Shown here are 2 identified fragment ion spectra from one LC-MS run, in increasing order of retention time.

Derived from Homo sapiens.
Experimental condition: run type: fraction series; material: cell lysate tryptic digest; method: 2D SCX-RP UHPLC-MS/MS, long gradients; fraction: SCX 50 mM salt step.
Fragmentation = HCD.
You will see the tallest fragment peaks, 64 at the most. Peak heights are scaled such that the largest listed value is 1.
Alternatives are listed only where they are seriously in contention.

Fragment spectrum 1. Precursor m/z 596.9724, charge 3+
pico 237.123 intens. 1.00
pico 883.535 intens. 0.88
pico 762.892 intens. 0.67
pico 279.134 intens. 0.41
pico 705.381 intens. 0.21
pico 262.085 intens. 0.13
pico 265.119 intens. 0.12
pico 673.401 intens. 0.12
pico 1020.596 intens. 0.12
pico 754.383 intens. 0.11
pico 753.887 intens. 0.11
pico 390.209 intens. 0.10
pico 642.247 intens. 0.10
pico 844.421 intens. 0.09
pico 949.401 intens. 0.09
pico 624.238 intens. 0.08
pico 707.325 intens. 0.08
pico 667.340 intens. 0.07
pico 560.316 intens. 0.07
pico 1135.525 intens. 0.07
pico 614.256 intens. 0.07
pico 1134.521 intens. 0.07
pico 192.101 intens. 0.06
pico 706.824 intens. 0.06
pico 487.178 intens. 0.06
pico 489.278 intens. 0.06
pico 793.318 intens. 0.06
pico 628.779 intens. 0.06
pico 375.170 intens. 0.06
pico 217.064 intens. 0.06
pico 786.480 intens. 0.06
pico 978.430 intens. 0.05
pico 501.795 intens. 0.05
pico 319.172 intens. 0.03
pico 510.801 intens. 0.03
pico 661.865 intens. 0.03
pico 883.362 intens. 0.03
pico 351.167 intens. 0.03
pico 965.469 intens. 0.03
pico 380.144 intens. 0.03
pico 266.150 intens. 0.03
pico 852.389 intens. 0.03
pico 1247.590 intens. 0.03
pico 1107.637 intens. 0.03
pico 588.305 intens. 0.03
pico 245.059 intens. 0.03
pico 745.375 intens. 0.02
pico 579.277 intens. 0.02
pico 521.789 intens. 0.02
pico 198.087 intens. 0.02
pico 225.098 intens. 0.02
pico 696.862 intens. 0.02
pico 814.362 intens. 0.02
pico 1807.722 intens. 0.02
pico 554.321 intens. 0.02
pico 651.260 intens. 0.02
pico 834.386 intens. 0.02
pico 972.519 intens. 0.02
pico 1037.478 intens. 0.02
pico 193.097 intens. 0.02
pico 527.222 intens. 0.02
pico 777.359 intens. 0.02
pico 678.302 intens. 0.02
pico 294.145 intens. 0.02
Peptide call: TYDSNTSHPLLAVAGSR
Conf.: high, 99%
Peak assignments:
- internal-SH, 225.098
- a2, 237.123
- b2, 265.119
- y3, 319.172
- b3, 380.144
- y4, 390.209
- y5, 489.278
- y10-H2O^2, 501.795
- y10^2, 510.801
- y11^2, 554.321
- y6, 560.316
- y13^2, 661.865
- y7, 673.401
- y14-NH3^2, 696.862
- y14^2, 705.381
- y15-H2O^2, 753.887
- y15-NH3^2, 754.383
- y15^2, 762.892
- y8, 786.480
- y16^2, 844.421
- y9, 883.535
- y10, 1020.596
- y11, 1107.637

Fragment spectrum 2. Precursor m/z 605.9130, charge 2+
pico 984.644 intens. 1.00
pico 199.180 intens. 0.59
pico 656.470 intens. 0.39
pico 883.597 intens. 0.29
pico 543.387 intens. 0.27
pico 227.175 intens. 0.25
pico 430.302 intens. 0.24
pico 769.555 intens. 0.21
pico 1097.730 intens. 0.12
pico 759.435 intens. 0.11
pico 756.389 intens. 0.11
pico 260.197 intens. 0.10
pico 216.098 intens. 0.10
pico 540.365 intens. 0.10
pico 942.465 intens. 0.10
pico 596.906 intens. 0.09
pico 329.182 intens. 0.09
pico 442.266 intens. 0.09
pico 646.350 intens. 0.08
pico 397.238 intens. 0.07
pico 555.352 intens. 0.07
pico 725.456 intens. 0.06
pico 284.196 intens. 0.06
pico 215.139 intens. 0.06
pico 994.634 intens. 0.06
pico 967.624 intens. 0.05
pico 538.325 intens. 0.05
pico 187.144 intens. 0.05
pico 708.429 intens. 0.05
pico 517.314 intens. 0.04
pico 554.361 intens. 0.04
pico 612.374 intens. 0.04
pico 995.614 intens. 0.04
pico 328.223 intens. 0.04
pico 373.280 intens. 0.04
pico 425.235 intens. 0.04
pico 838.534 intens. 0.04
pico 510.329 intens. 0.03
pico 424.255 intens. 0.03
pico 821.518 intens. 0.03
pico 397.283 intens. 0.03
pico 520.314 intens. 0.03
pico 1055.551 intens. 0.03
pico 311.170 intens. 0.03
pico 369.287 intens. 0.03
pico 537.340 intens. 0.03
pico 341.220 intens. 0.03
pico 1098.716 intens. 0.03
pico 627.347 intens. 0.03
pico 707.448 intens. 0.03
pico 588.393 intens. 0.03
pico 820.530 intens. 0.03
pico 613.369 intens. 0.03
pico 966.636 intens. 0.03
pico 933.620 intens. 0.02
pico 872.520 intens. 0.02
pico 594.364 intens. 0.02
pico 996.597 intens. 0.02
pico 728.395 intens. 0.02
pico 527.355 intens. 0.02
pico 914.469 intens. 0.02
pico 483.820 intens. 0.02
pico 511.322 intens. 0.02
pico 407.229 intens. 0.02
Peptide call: LLTNLLLGLLK
Conf.: high, 99%
Peak assignments:
- internal-LT-CO, 187.144
- a2, 199.180
- internal-LT, 215.139
- internal-TN, 216.098
- b2, 227.175
- y2, 260.197
- internal-LLG, 284.196
- internal-LTN-H2O, 311.170
- b3, 328.223
- internal-LTN, 329.182
- internal-NLL, 341.220
- y3, 373.280
- internal-LLLG, 397.283
- b4-H2O, 424.255
- b4-NH3, 425.235
- y4, 430.302
- b4, 442.266
- y9-H2O^2, 483.820
- a5, 527.355
- b5-H2O, 537.340
- b5-NH3, 538.325
- y10-H2O^2, 540.365
- y5, 543.387
- b5, 555.352
- precursor-H2O^2, 596.906
- y6, 656.470
- y7, 769.555
- b8-H2O, 820.530
- b8-NH3, 821.518
- b8, 838.534
- y8, 883.597
- b9-H2O, 933.620
- y9-H2O, 966.636
- y9-NH3, 967.624
- y9, 984.644
- y10, 1097.730